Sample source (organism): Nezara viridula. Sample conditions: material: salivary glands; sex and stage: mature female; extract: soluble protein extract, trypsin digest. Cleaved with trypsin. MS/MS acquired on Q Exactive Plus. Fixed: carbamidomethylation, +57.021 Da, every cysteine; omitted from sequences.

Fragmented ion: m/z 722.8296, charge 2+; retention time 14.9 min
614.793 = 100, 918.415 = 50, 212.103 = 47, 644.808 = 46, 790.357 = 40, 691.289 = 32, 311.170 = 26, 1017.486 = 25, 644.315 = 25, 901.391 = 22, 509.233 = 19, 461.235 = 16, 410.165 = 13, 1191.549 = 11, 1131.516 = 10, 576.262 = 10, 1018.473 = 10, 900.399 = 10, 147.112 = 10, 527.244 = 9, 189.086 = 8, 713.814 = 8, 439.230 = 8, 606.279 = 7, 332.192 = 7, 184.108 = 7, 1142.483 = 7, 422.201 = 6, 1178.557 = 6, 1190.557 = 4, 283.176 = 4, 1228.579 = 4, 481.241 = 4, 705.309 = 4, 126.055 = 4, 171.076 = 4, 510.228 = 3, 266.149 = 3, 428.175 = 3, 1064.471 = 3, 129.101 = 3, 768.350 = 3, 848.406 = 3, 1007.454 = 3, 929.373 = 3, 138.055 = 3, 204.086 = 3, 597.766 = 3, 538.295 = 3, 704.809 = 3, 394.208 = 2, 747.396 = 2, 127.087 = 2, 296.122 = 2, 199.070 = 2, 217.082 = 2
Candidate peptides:
* ESPNVQVDDEGQK 99%
Chemical formula: C58H93N17O26
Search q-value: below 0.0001
From protein: HTH La-type RNA-binding domain-containing protein (NEZAVI_LOCUS5205, A0A9P0H3S8)
Organism: Nezara viridula
Neutral mass: 1443.645 Da
Stretches of unproven order: E1-S2, G11-Q12
Assigned peaks: 129.101: y1-H2O, 147.112: y1, 184.108: internal PN-CO, 189.086: a2, 199.070: b2-H2O, 212.103: internal PN, 217.082: b2, 296.122: b3-H2O, 311.170: internal PNV, 332.192: y3, 410.165: b4-H2O, 428.175: b4, 439.230: internal PNVQ, 461.235: y4, 509.233: b5-H2O, 527.244: b5, 538.295: internal PNVQV, 576.262: y5, 606.279: y11-NH3(2+), 614.793: y11(2+), 691.289: y6, 790.357: y7, 900.399: y8-H2O, 901.391: y8-NH3, 918.415: y8, 1017.486: y9, 1131.516: y10, 1228.579: y11